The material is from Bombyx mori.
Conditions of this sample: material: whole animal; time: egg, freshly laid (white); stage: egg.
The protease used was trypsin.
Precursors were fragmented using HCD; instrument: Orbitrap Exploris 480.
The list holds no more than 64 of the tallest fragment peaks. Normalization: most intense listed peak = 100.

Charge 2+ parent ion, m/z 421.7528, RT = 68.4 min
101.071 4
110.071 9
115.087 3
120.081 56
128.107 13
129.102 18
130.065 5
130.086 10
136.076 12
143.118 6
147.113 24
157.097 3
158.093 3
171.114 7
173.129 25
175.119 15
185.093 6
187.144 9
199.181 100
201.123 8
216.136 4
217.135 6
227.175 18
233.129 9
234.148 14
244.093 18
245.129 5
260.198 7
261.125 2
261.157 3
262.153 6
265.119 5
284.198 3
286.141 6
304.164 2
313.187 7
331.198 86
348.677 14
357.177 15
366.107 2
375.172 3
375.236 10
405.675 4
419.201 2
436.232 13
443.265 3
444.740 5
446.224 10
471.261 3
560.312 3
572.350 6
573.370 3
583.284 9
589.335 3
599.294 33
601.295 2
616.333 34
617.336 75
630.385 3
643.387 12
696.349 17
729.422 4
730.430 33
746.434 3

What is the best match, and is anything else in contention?
#1 LLGLDPSK, probability 0.99

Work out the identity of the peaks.
199.181 [a2]; 331.198 [y3]; 616.333 [y6]; 147.113 [y1]; 227.175 [b2]; 129.102 [y1-18]; 234.148 [y2]; 130.086 [y1-17]; 446.224 [y4]; 313.187 [y3-18]; 171.114 [LG internal]; 185.093 [PS internal]; 143.118 [LG-28 internal]; 286.141 [GLD internal]; 216.136 [y2-18]; 729.422 [y7]; 284.198 [b3]; 157.097 [PS-28 internal]

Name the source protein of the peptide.
acetyl-CoA C-acetyltransferase (AACT_Bm, A5A797), residues 315 to 322 (other genes whose proteins hold it: 1).

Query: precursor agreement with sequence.
Against the calculated m/z of 421.7527, the error is +0.2 ppm.

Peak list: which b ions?
b2 and b3.

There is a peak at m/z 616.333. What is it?
The signal at m/z 616.333 corresponds to y6, namely the last 6 residues (GLDPSK), charge 1+.